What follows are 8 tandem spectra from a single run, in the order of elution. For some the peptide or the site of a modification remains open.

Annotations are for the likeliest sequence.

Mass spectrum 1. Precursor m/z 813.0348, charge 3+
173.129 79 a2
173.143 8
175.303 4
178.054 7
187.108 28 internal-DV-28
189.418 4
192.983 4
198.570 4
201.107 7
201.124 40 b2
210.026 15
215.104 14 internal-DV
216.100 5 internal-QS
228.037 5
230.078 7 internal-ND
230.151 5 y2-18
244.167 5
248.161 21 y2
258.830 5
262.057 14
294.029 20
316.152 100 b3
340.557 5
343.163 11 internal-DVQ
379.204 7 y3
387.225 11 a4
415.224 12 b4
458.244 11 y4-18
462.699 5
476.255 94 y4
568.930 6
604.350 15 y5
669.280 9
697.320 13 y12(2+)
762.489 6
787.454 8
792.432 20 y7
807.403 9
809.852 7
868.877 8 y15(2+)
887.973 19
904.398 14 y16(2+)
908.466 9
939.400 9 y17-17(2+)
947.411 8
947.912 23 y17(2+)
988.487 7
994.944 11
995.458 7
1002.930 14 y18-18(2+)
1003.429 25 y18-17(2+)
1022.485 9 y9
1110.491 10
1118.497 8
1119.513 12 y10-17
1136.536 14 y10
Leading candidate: SLDVQSANNDEQNN[Deamidated]DSTKPMTK
Confidence: 90%
Could also be: SLDVQSANNDEQN[Deamidated]NDSTKPMTK (5%)
Matched intensity: 73%
Protein match: Coilin (COIL, Q8RWK8)
Observed mass: 2436.083 Da
Residues whose order the peaks leave open: S1-L2, N8-D10, E11-Q12, N14-D15, S16-T17, T21-K22

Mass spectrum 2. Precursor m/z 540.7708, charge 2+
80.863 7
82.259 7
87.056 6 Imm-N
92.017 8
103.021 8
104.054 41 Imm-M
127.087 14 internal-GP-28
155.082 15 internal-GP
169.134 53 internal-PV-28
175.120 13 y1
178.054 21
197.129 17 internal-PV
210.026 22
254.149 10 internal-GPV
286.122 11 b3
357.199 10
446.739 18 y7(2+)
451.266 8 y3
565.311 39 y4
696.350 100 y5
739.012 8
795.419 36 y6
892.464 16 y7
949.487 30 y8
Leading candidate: MGPVMNYLR
Confidence: 99%
Could also be: n/a
Matched intensity: 83%
Protein match: Coilin (COIL, Q8RWK8)
Observed mass: 1079.527 Da
Residues whose order the peaks leave open: Y7-L8

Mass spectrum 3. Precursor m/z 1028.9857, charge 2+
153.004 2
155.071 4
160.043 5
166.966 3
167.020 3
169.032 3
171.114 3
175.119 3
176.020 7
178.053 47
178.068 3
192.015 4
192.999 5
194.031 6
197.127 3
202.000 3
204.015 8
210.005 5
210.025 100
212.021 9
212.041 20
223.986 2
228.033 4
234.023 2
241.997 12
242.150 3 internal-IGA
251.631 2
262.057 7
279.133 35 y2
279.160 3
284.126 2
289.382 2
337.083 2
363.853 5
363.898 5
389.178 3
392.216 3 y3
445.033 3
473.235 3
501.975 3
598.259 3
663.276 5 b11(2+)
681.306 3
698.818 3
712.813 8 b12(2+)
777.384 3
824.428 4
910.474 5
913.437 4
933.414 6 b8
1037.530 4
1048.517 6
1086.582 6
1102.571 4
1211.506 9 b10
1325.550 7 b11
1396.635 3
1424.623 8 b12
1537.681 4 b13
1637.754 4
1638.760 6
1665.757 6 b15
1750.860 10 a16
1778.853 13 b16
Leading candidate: MTEVNRSDYDNVIGALPY
Confidence: 90%
Could also be: n/a
Matched intensity: 24%
Protein match: Large ribosomal subunit protein bL35c (RPL35, Q8VZ55)
Observed mass: 2055.957 Da
Residues whose order the peaks leave open: M1-D8, Y9-D10, G14-A15, P17-Y18

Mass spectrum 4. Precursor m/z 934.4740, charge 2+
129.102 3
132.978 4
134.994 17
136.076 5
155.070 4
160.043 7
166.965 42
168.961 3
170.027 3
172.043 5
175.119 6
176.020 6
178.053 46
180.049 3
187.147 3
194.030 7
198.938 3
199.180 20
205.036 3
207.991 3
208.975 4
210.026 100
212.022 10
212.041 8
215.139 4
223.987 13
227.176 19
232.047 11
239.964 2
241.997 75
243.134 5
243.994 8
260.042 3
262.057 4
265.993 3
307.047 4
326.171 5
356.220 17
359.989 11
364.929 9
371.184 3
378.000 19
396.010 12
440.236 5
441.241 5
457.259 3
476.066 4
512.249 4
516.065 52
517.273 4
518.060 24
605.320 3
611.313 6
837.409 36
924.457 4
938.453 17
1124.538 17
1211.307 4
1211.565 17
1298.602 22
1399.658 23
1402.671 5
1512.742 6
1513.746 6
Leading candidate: no confident match
Observed mass: 1866.933 Da

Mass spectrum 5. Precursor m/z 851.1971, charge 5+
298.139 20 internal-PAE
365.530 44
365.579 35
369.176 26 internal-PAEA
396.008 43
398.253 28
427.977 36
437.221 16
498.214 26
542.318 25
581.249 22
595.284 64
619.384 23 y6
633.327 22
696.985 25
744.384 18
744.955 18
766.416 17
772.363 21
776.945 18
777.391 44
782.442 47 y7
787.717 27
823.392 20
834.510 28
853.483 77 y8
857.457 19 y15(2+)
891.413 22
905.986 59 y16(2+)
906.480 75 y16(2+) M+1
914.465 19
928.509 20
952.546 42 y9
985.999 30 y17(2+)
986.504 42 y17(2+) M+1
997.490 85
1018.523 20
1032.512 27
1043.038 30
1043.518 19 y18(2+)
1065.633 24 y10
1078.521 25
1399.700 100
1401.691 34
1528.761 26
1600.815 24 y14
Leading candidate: YAQDFNEDATTQPAEAETLAN[Deamidated]C[Carbamidomethyl]PIDYEQLVAYTGSVKK
Confidence: 30%
Could also be: YAQDFN[Deamidated]EDATTQPAEAETLANC[Carbamidomethyl]PIDYEQLVAYTGSVKK (25%); YAQDFNEDATTQPAEAETLANC[Carbamidomethyl]PIDYEQLVAYTGSVKK at M+1 (15%); YAQ[Deamidated]DFNEDATTQPAEAETLANC[Carbamidomethyl]PIDYEQLVAYTGSVKK (5%); anything else (25%)
Observed mass: 4250.949 Da

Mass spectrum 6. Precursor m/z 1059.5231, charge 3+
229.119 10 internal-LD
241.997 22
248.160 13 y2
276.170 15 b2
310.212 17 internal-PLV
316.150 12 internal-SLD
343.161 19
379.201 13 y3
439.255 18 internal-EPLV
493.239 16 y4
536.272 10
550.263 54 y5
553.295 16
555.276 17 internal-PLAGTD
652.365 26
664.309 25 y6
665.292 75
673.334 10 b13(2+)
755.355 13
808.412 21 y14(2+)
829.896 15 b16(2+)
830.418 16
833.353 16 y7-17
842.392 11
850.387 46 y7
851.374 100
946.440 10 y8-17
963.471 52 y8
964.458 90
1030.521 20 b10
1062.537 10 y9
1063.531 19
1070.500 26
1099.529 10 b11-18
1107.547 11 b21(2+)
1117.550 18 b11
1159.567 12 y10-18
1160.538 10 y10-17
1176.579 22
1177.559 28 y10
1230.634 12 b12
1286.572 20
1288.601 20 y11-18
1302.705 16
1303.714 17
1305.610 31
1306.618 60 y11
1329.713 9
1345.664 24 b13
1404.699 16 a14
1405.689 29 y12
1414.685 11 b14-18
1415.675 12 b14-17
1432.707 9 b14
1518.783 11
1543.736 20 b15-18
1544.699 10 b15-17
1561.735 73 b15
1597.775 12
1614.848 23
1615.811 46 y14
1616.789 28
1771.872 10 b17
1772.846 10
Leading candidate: FKPLAGTDEASLDSEPLVEN[Deamidated]VLWNGNMTK
Confidence: 65%
Could also be: FKPLAGTDEASLDSEPLVENVLWN[Deamidated]GNMTK (25%)
Protein match: Coilin (COIL, Q8RWK8)
Observed mass: 3175.547 Da

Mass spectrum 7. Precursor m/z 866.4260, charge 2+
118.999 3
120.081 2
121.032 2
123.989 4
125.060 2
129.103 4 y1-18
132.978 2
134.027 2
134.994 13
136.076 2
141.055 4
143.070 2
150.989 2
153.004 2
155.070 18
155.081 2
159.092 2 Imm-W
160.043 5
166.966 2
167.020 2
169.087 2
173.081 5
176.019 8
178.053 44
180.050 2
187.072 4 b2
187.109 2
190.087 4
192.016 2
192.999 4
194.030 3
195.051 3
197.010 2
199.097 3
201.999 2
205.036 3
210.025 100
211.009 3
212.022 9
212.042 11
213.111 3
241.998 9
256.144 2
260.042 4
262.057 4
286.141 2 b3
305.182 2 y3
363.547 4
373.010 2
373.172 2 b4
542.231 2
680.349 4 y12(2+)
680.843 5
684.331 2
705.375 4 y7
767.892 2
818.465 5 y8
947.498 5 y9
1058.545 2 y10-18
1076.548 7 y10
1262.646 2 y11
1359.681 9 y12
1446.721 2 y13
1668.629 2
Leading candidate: GEVSPWEELSEALSAK
Confidence: 90%
Could also be: n/a
Matched intensity: 15%
Protein match: Coilin (COIL, Q8RWK8)
Observed mass: 1730.837 Da
Residues whose order the peaks leave open: G1-E2, S10-L13, S14-K16

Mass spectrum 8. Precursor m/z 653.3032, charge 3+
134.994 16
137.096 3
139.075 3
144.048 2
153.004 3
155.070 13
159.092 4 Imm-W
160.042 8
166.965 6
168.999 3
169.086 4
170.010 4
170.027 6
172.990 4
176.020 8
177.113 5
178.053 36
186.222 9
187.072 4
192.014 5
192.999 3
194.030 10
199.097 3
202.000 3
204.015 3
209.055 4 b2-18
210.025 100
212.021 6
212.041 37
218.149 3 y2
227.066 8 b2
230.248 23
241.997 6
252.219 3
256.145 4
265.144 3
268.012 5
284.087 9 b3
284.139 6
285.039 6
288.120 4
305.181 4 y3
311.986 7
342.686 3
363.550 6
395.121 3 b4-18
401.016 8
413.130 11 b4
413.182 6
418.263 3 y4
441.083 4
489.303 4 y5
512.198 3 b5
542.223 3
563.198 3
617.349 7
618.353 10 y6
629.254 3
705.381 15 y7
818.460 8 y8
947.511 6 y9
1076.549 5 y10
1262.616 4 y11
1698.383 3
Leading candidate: EN[Ammonia-loss]GEVSPWEELSEALSAK
Confidence: 75%
Could also be: anything else (25%)
Observed mass: 1956.888 Da

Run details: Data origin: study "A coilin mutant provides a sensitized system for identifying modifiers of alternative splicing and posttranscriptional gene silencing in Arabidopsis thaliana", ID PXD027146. Origin (species): Arabidopsis thaliana. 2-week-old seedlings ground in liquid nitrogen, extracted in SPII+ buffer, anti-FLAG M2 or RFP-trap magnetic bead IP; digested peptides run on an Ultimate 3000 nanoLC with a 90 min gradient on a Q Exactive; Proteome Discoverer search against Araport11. Conditions of this sample: strain: Col-0; material: seedlings; time: 2 weeks old. The sample was digested using trypsin. Fragment spectra were generated by HCD and measured on Q Exactive.